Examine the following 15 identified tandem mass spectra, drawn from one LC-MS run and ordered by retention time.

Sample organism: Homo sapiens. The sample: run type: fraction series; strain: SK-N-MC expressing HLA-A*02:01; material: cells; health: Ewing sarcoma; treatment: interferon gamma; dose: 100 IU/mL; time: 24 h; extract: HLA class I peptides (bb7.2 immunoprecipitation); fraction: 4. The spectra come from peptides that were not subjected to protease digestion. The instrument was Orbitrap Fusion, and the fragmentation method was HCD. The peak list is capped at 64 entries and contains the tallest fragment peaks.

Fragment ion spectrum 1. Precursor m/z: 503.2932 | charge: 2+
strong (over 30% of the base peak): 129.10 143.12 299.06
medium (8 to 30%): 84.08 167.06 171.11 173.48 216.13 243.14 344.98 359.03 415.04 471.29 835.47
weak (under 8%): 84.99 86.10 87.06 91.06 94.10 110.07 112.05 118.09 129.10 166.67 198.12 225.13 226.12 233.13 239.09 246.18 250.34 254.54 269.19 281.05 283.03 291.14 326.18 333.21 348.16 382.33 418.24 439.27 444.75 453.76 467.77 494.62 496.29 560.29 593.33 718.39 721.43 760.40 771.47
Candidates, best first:
  AVNKM[+15.9949]ISKV (confidence 99%)
Mass error: +3.0 ppm
Explained intensity: 34%
Cleavages seen: 8 of 8
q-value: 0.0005
Protein: Coatomer subunit gamma-1 (COPG1, Q9Y678)
Protein's organism: Homo sapiens
Order taken from the database: none
Annotated peaks:
143.12 a2
84.08 K-NH3 immonium
171.11 b2
835.47 y7
471.29 precursor-CH4SO++
771.47 y7-CH4SO
418.24 y7++
333.21 y3
760.40 b7
246.18 y2
444.75 b8++
560.29 b5
198.12 b4-H2O++
721.43 y6
348.16 internal M[+15.9949]IS
86.10 L/I immonium
467.77 y8++
496.29 b5-CH4SO
593.33 y5
87.06 N immonium
118.09 y1

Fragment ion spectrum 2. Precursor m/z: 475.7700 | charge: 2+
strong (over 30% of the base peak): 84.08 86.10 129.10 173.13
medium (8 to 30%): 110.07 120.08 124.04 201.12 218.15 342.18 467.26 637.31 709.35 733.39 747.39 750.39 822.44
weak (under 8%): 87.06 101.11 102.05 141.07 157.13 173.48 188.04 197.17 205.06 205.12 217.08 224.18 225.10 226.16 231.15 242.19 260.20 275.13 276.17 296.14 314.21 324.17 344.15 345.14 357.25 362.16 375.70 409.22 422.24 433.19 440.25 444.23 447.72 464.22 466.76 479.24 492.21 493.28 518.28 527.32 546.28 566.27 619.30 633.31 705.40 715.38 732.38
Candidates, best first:
  KLSEAGFKA (confidence 99%)
Mass error: +2.3 ppm
Explained intensity: 39%
Cleavages seen: 5 of 8
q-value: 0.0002
Protein: WD repeat-containing protein 47 (WDR47, O94967)
Protein's organism: Homo sapiens
Order taken from the database: S3-E4, G6-F7, K8-A9
Annotated peaks:
84.08 K-NH3 immonium
86.10 L/I immonium
201.12 y2-NH3
709.35 y7
822.44 y8
733.39 b7
467.26 precursor-NH3++
120.08 F immonium
218.15 y2
493.28 y5
440.25 b4-H2O
705.40 a7
101.11 a1
715.38 b7-H2O
242.19 b2
345.14 internal SEAG
422.24 y4
224.18 b2-H2O
102.05 E immonium

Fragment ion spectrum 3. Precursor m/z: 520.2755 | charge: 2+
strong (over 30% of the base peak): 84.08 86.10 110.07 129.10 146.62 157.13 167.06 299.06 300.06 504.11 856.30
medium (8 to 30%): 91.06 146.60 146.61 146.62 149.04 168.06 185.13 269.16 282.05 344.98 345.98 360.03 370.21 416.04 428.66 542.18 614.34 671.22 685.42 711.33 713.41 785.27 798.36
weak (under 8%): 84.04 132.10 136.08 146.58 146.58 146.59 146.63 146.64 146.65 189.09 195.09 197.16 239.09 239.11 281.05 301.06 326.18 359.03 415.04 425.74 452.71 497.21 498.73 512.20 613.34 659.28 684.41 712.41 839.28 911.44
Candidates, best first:
  KISPEDTHL (confidence 85%)
Mass error: +1.8 ppm
Explained intensity: 18%
Cleavages seen: 6 of 8
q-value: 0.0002
Protein: Small glutamine-rich tetratricopeptide repeat-containing protein beta (SGTB, Q96EQ0)
Protein's organism: Homo sapiens
Order taken from the database: P4-D6
Annotated peaks:
110.07 H immonium
84.08 K-NH3 immonium
86.10 L/I immonium
798.36 y7
269.16 y2
711.33 y6
370.21 y3
911.44 y8
84.04 E-H2O immonium
132.10 y1

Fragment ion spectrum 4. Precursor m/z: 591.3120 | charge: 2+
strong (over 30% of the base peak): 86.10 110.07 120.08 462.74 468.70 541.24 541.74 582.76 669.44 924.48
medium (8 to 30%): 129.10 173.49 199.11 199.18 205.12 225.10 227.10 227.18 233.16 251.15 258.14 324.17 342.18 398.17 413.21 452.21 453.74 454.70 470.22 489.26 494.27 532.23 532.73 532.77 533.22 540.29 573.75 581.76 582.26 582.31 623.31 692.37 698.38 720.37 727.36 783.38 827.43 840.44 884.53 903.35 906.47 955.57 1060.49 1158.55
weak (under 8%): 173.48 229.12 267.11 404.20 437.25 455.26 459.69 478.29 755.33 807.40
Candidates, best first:
  SGIPEKDLHSV (confidence 99%)
Mass error: +0.5 ppm
Explained intensity: 43%
Cleavages seen: 7 of 10
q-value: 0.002
Protein: Polyamine-modulated factor 1 (PMF1, Q6P1K2)
Protein's organism: Homo sapiens
Order taken from the database: S1-I3, K6-D7
Annotated peaks:
86.10 L/I immonium
924.48 y8
462.74 y8++
110.07 H immonium
720.37 internal PEKDLH
698.38 y6
342.18 y3
582.31 precursor-H2O++
453.74 y8-H2O++
470.22 internal PEKD
906.47 y8-H2O
532.77 b10++
489.26 b9++
727.36 b7
324.17 y3-H2O
258.14 b3
840.44 b8
827.43 y7
205.12 y2
494.27 internal KDLH
455.26 y4
437.25 y4-H2O

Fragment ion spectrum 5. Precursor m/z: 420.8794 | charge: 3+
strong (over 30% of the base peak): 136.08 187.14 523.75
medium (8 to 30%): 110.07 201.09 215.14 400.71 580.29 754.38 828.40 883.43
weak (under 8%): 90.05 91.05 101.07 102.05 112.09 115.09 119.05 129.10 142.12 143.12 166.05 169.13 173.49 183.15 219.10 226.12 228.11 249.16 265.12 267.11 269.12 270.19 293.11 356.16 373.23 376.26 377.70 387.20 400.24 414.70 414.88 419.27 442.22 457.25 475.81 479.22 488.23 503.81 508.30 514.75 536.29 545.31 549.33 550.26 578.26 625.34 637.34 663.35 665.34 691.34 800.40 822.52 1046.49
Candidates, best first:
  TLYEERLHEA (confidence 99%)
Mass error: +1.4 ppm
Explained intensity: 72%
Cleavages seen: 8 of 9
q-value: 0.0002
Protein: Myosin-15 (MYH15, Q9Y2K3)
Protein's organism: Homo sapiens
Order taken from the database: R6-L7
Annotated peaks:
523.75 y8++
187.14 a2
136.08 Y immonium
110.07 H immonium
580.29 y9++
215.14 b2
883.43 y7
201.09 y2-H2O
754.38 y6
578.26 internal YEER
265.12 internal YE-CO
356.16 y3
102.05 E immonium
270.19 internal RL
293.11 internal YE
442.22 y7++
514.75 y8-H2O++
625.34 y5
377.70 y6++
414.88 precursor-H2O+++
1046.49 y8
112.09 R-NH3 immonium
226.12 y4-H2O++
267.11 internal HE
219.10 y2
90.05 y1
536.29 internal ERLH
387.20 y9+++

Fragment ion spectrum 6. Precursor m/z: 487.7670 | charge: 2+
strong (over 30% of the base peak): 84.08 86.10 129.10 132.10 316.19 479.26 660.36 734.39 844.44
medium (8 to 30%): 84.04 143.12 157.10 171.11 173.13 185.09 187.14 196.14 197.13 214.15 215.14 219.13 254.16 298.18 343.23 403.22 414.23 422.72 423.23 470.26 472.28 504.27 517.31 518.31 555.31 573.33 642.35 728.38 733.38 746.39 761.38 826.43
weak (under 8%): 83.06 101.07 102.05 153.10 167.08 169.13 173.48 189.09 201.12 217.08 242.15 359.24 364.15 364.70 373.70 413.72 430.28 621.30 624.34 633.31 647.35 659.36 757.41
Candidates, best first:
  QLSESAARL (confidence 95%)
Mass error: +0.2 ppm
Explained intensity: 21%
Cleavages seen: 5 of 8
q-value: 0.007
Protein: WD repeat-containing protein 76 (WDR76, Q9H967)
Protein's organism: Homo sapiens
Order taken from the database: Q1-L2, S3-E4, A7-R8
Annotated peaks:
86.10 L/I immonium
132.10 y1
517.31 y5
733.38 y7
84.04 E-H2O immonium
214.15 a2
101.07 a1
102.05 E immonium
430.28 y4
242.15 b2
359.24 y3
Probable co-eluting peptide: KTIETSPSL (2+, m/z 488.27): y2 219.13, y3 316.19, b3 343.23, y4 403.22, b4 472.28, y5 504.27, b5 573.33, y6 633.31, b6 660.36, y7 746.39, b7 757.41, b8 844.44

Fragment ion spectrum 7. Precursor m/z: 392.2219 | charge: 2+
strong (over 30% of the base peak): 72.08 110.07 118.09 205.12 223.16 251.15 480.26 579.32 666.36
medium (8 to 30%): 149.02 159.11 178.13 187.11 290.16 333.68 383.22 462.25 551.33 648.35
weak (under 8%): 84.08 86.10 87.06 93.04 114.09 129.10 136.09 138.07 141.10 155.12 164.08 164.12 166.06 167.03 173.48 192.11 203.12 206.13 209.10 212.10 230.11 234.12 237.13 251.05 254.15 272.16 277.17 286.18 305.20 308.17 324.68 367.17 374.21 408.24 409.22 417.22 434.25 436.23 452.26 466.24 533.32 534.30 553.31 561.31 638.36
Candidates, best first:
  HLGTAVSV (confidence 99%)
Mass error: +0.8 ppm
Explained intensity: 83%
Cleavages seen: 6 of 7
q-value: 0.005
Protein: RB1-inducible coiled-coil protein 1 (RB1CC1, Q8TDY2)
Protein's organism: Homo sapiens
Order taken from the database: H1-L2
Annotated peaks:
72.08 V immonium
205.12 y2
579.32 b6
118.09 y1
110.07 H immonium
251.15 b2
666.36 b7
480.26 b5
223.16 a2
648.35 b7-H2O
462.25 b5-H2O
187.11 y2-H2O
551.33 a6
383.22 precursor-H2O++
333.68 b7++
452.26 a5
561.31 b6-H2O
86.10 L/I immonium
409.22 b4
324.68 b7-H2O++
308.17 b3
254.15 internal LGT-H2O
638.36 a7
212.10 internal GTA-H2O
286.18 y3-H2O
272.16 internal LGT
230.11 internal GTA

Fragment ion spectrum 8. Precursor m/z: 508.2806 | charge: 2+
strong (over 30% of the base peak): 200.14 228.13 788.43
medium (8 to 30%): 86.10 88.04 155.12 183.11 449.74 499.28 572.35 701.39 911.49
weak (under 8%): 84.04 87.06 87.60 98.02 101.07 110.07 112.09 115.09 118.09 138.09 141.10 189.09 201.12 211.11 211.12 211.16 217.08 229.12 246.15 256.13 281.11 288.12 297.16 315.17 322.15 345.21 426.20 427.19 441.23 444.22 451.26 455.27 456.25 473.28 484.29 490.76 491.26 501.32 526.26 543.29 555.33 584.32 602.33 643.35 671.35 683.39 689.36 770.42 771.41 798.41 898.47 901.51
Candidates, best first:
  NLSEARVQV (confidence 99%)
Mass error: +0.8 ppm
Explained intensity: 83%
Cleavages seen: 8 of 8
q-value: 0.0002
Protein: Paired mesoderm homeobox protein 2 (PRRX2, Q99811)
Protein's organism: Homo sapiens
Order taken from the database: none
Annotated peaks:
788.43 y7
200.14 a2
228.13 b2
86.10 L/I immonium
572.35 y5
701.39 y6
183.11 internal LS-H2O
499.28 precursor-H2O++
449.74 b8++
671.35 b6
770.42 b7
217.08 internal SE
211.11 b2-NH3
444.22 internal SEAR
501.32 y4
246.15 y2
229.12 y2-NH3
315.17 b3
87.06 a1
771.41 y7-NH3
118.09 y1
189.09 internal SE-CO
84.04 E-H2O immonium
451.26 y8++
643.35 a6
297.16 b3-H2O
683.39 y6-H2O
898.47 b8
201.12 internal LS
345.21 y3
426.20 b4-H2O
112.09 R-NH3 immonium
901.51 y8
101.07 Q immonium
441.23 b8-NH3++
555.33 y5-NH3
288.12 internal SEA
455.27 internal ARVQ
484.29 y4-NH3

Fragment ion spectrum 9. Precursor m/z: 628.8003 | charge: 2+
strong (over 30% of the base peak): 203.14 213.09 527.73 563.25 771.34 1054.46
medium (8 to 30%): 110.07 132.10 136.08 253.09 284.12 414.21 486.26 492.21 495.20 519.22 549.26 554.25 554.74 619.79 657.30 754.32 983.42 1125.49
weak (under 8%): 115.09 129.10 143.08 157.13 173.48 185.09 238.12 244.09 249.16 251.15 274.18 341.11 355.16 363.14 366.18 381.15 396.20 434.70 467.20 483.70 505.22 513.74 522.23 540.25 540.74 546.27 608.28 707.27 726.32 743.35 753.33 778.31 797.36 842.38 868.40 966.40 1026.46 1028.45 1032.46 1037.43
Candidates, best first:
  YLHDQNPDAAL (confidence 99%)
Mass error: +2.2 ppm
Explained intensity: 89%
Cleavages seen: 7 of 10
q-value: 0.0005
Protein: Coatomer subunit epsilon (COPE, O14579)
Protein's organism: Homo sapiens
Order taken from the database: Y1-H3, D4-Q5
Annotated peaks:
563.25 b10++
771.34 b6
1054.46 b9
527.73 b9++
203.14 y2
213.09 internal PD
132.10 y1
492.21 b8++
554.74 b10-NH3++
1125.49 b10
983.42 b8
284.12 internal PDA
110.07 H immonium
619.79 precursor-H2O++
519.22 b9-NH3++
657.30 b5
253.09 internal HD
414.21 b3
486.26 y5
754.32 b6-NH3
136.08 Y immonium
554.25 b10-H2O++
495.20 internal HDQN
381.15 internal HDQ
743.35 a6
483.70 b8-NH3++
966.40 b8-NH3
355.16 internal PDAA
251.15 internal LH
143.08 internal AA
249.16 a2
244.09 internal DQ
185.09 internal PD-CO
115.09 internal AA-CO
274.18 y3
753.33 b6-H2O
434.70 b7++
366.18 internal LHD
1026.46 a9
396.20 b3-H2O
868.40 b7
1037.43 b9-NH3

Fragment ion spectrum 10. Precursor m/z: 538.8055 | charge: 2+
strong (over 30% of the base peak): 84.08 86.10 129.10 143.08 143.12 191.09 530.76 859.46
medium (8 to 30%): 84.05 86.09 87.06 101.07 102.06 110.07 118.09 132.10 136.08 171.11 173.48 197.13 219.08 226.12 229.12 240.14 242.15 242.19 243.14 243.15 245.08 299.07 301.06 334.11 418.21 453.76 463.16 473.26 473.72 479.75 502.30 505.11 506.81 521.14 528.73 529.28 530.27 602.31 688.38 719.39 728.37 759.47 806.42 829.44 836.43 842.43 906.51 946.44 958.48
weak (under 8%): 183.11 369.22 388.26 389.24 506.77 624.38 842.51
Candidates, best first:
  GLM[+15.9949]EKIKEL (confidence 99%)
Mass error: +1.6 ppm
Explained intensity: 35%
Cleavages seen: 4 of 8
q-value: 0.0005
Protein: Palmitoyl thioesterase CPT1C (CPT1C, Q8TCG5)
Protein's organism: Homo sapiens
Order taken from the database: G1-L2, E4-I6, K7-E8
Annotated peaks:
86.10 L/I immonium
143.12 a2
84.08 K-NH3 immonium
171.11 b2
132.10 y1
506.81 precursor-CH4SO++
243.14 y2-H2O
84.05 E-H2O immonium
906.51 y7
473.26 b8++
102.06 E immonium
453.76 y7++
759.47 y6
688.38 b6
624.38 b6-CH4SO
389.24 y3
842.51 y7-CH4SO
Probable co-eluting peptide: SMDEINKQL (2+, m/z 539.27): b2 219.08, b3 334.11, y3 388.26, b4 463.16, y4 502.30, y7 859.46, b8 946.44

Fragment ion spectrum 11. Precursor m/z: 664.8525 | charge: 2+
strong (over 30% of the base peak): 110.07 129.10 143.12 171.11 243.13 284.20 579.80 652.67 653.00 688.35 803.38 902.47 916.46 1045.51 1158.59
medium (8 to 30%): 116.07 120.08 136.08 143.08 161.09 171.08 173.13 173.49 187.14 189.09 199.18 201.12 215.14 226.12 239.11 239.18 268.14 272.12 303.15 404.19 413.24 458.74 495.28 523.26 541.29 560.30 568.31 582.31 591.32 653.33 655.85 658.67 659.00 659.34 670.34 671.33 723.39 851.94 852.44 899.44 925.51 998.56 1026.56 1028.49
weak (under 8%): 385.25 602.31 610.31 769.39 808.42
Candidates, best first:
  GLLELDQRTHF (confidence 99%)
Mass error: +1.5 ppm
Explained intensity: 59%
Cleavages seen: 9 of 10
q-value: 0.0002
Protein: RAC-beta serine/threonine-protein kinase (AKT2, P31751)
Protein's organism: Homo sapiens
Order taken from the database: G1-L2
Annotated peaks:
688.35 y5
1045.51 y8
916.46 y7
143.12 a2
803.38 y6
110.07 H immonium
171.11 b2
243.13 internal LE
1158.59 y9
284.20 b3
579.80 y9++
303.15 y2
215.14 internal LE-CO
582.31 b10++
560.30 y4
413.24 b4
120.08 F immonium
1026.56 b9
671.33 y5-NH3
925.51 b8
670.34 y5-H2O
239.11 internal TH
458.74 y7++
655.85 precursor-H2O++
998.56 a9
1028.49 y8-NH3
404.19 y3
899.44 y7-NH3
385.25 a4

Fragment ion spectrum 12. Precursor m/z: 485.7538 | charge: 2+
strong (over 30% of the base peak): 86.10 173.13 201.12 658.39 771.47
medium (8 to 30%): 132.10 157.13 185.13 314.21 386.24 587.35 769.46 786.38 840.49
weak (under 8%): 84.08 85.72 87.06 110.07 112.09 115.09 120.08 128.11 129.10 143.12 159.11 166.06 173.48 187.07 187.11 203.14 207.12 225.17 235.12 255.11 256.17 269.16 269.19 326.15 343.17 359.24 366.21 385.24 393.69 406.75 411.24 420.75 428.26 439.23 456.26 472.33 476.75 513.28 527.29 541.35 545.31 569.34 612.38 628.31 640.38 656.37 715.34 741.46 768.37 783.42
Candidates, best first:
  ALASDFPHI (confidence 99%)
Mass error: +1.1 ppm
Explained intensity: 26%
Cleavages seen: 7 of 8
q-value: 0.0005
Protein: G patch domain-containing protein 2-like (GPATCH2L, Q9NWQ4)
Protein's organism: Homo sapiens
Order taken from the database: A1-L2
Annotated peaks:
86.10 L/I immonium
157.13 a2
786.38 y7
185.13 b2
132.10 y1
715.34 y6
366.21 y3
269.16 y2
110.07 H immonium
120.08 F immonium
256.17 b3
628.31 y5
768.37 y7-H2O
513.28 y4
476.75 precursor-H2O++
393.69 y7++
Probable co-eluting peptide: SIIADRIAL (2+, m/z 486.30): b2 201.12, y2 203.14, b3 314.21, b4 385.24, y4 472.33, y5 587.35, b6 656.37, y6 658.39, b7 769.46, y7 771.47, b8 840.49

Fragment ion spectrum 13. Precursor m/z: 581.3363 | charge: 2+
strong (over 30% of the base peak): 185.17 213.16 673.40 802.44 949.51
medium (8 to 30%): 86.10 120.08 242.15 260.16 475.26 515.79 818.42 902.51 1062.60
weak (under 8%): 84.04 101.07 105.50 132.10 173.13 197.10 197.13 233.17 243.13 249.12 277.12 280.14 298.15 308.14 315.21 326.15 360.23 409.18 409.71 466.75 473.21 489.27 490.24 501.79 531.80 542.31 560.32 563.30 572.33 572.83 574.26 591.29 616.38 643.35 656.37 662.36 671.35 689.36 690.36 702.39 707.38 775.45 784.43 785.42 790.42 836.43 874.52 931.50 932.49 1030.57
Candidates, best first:
  VLFEGRTVQL (confidence 99%)
Mass error: +2.3 ppm
Explained intensity: 84%
Cleavages seen: 8 of 9
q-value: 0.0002
Protein: Cytosolic carboxypeptidase 1 (AGTPBP1, Q9UPW5)
Protein's organism: Homo sapiens
Order taken from the database: T7-V8
Annotated peaks:
949.51 y8
185.17 a2
213.16 b2
802.44 y7
673.40 y6
515.79 b9++
902.51 b8
86.10 L/I immonium
120.08 F immonium
475.26 y8++
260.16 y2
242.15 y2-H2O
1062.60 y9
243.13 y2-NH3
249.12 internal FE-CO
277.12 internal FE
932.49 y8-NH3
572.83 precursor-NH3++
1030.57 b9
874.52 a8
360.23 b3
132.10 y1
572.33 precursor-H2O++
489.27 b4
931.50 y8-H2O
656.37 y6-NH3
490.24 internal FEGR
101.07 Q immonium
531.80 y9++
702.39 b6
784.43 y7-H2O
84.04 E-H2O immonium
466.75 y8-NH3++
616.38 y5

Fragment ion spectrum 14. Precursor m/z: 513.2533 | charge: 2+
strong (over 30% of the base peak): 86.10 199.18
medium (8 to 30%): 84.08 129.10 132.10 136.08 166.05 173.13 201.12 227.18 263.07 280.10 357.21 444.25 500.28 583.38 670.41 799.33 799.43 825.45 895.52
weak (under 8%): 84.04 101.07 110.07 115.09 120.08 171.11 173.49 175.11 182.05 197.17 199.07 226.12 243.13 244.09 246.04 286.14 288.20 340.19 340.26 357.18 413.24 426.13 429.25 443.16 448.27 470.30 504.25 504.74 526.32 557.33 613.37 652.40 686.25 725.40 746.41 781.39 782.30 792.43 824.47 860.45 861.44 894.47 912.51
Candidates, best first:
  LLLGDAYNM[+15.9949] (confidence 99%)
Mass error: +2.1 ppm
Explained intensity: 49%
Cleavages seen: 5 of 8
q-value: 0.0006
Protein: Squalene monooxygenase (SQLE, Q14534)
Protein's organism: Homo sapiens
Order taken from the database: G4-A6
Annotated peaks:
86.10 L/I immonium
199.18 a2
227.18 b2
136.08 Y immonium
166.05 y1
280.10 y2
799.33 y7
263.07 y2-NH3
504.74 precursor-NH3++
426.13 y3-NH3
286.14 internal LGD
686.25 y6
746.41 b7
443.16 y3
860.45 b8
782.30 y7-NH3
340.26 b3
171.11 internal LG
357.18 internal LGDA
244.09 internal GDA
504.25 precursor-H2O++
Probable co-eluting peptide: KLDIISPQL (2+, m/z 513.81): y1 132.10, b3 357.21, y4 444.25, b4 470.30, y5 557.33, b5 583.38, b6 670.41, b8 895.52

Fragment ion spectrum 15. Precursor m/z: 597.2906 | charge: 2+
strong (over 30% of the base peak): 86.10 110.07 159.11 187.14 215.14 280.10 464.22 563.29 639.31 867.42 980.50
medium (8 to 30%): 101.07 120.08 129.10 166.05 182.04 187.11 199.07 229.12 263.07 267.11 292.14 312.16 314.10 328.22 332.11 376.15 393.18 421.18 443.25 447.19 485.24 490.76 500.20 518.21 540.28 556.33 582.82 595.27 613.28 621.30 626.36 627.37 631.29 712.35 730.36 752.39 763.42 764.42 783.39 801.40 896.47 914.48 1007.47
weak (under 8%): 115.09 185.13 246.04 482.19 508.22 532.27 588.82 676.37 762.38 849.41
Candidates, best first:
  SVDDTIVALNM[+15.9949] (confidence 99%)
Mass error: +1.8 ppm
Explained intensity: 42%
Cleavages seen: 7 of 10
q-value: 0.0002
Protein: Nuclear pore complex protein Nup98-Nup96 (NUP98, P52948)
Protein's organism: Homo sapiens
Order taken from the database: S1-V2, D3-T5
Annotated peaks:
464.22 y4
280.10 y2
159.11 a2
86.10 L/I immonium
563.29 y5
166.05 y1
730.36 b7
393.18 y3
613.28 b6-H2O
631.29 b6
712.35 b7-H2O
263.07 y2-NH3
187.11 b2
518.21 b5
332.11 internal DDT
783.39 b8-H2O
314.10 internal DDT-H2O
914.48 b9
500.20 b5-H2O
801.40 b8
896.47 b9-H2O
447.19 y4-NH3
376.15 y3-NH3
1007.47 y9
676.37 y6
Probable co-eluting peptide: TLIDLPGHESL (2+, m/z 597.82): b2 215.14, b3 328.22, b4 443.25, y4 485.24, b5 556.33, y6 639.31, y7 752.39, y8 867.42, y9 980.50